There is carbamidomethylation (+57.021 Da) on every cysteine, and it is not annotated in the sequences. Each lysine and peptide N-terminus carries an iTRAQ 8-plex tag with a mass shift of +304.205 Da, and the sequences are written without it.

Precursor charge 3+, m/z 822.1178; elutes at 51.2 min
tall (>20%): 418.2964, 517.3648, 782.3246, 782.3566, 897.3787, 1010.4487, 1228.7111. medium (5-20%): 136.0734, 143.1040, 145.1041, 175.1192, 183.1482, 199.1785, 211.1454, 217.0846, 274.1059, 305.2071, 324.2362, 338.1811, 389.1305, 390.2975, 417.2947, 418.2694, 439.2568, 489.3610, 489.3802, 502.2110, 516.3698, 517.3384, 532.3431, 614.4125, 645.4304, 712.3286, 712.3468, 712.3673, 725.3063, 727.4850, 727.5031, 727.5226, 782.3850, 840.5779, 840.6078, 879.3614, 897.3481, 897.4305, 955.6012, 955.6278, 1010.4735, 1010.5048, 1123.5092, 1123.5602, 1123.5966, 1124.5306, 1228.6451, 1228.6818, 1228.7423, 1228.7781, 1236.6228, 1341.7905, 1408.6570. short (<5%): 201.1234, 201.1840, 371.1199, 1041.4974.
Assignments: [(175.1192, "y1+"), (338.1811, "y2+"), (782.3566, "y7+"), (897.3787, "y8+"), (1010.4487, "y9+"), (1123.5602, "y10+"), (1236.6228, "y11+"), (1408.6570, "y13+"), (418.2964, "b1+"), (517.3648, "b2+"), (614.4125, "b3+"), (727.5031, "b4+"), (840.5779, "b5+"), (955.6012, "b6+"), (1228.7111, "b9+"), (1341.7905, "b10+"), (879.3614, "y8-H2O+"), (390.2975, "a1+"), (489.3610, "a2+"), (183.1482, "internal PL-CO"), (211.1454, "internal PL"), (389.1305, "internal DTGD"), (439.2568, "internal PLLD"), (136.0734, "imm. Y")]
Sequences that fit:
  LVPLLDTGDIIIDGGNSEYR - 0.99
Mods: only the fixed ones; Calculated mass: 2463.3164 Da; Precursor error: +6.2 ppm; Source protein: 6-phosphogluconate dehydrogenase, decarboxylating (PGD, A0ABI8A0Y7); Organism: Felis catus; Observed mass: 2463.332 Da; Residues whose order the peaks leave open: G8-D9, G14-E18

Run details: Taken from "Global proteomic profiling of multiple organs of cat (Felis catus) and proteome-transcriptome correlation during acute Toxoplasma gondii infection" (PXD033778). Taxon: Felis catus. Sample conditions: time: 7 days post-infection. Protease used: trypsin. Acquisition instrument: TripleTOF 5600.